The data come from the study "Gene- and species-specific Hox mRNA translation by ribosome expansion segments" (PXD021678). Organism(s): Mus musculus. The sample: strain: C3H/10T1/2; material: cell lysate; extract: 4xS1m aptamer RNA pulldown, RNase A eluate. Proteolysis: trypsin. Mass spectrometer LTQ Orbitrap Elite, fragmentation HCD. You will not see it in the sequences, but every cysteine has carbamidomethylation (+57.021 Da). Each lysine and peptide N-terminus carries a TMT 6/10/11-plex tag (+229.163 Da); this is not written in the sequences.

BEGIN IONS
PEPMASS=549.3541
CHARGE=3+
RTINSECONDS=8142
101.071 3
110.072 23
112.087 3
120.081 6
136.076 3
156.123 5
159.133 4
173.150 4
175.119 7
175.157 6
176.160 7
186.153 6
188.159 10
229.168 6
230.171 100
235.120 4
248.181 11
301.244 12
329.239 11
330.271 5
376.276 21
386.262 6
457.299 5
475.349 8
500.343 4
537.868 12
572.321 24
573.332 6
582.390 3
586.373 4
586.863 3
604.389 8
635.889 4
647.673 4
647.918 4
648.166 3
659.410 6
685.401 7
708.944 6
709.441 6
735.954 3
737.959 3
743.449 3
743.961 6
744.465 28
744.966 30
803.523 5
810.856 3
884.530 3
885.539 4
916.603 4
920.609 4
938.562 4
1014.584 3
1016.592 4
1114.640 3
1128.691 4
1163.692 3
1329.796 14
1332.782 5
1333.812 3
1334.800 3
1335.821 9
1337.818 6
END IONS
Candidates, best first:
- VQDIKEVK	very strong, 99%
PTMs: only the fixed ones
Molecular formula: C66[13C]12H135N14[15N]3O20
Mass error: +1.3 ppm
Backbone bonds with an ion: 7 of 7
Neutral mass: 1645.040 Da
Residues the ladder does not order: none
Peak labels: imm Q (101.07) | whole tag (230.17) | a1 (301.24) | b1 (329.24) | y1 (376.28) | b2 (457.30) | y2 (475.35) | y5(2+) (537.87) | b3 (572.32) | y3-18 (586.37) | y6-17(2+) (586.86) | y3 (604.39) | b7(2+) (635.89) | y7(2+) (659.41) | b4 (685.40)